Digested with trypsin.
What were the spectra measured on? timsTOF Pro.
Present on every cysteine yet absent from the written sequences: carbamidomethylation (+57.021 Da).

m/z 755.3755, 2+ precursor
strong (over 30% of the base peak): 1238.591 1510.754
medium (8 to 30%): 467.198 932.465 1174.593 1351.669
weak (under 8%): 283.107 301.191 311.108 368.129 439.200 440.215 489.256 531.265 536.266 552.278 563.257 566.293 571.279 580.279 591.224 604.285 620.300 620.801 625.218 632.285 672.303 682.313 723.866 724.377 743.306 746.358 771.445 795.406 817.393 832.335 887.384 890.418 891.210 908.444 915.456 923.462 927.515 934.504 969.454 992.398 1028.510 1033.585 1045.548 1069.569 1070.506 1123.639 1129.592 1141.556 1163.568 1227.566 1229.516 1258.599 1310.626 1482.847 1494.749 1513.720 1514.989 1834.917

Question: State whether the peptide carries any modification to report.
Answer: Modified: yes (oxidation on M6).

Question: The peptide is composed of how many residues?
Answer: Number of residues: 13.

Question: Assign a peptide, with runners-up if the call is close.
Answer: SAIPAM[Oxidation]QLDCFIK
Estimated probability: 99%

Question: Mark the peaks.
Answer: 682.31 = y5, 795.41 = y6, 923.46 = y7, 1070.51 = y8, 1141.56 = y9, 571.28 = y9++, 1238.59 = y10, 1351.67 = y11, 1174.59 = y10-CH4SO, 746.36 = parent-H2O++, 672.30 = int PAM[Oxidation]QLD

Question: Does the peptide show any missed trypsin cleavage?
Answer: No missed cleavages.

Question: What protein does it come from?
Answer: Peflin (Pef1, Q8BFY6), residues 224 to 236.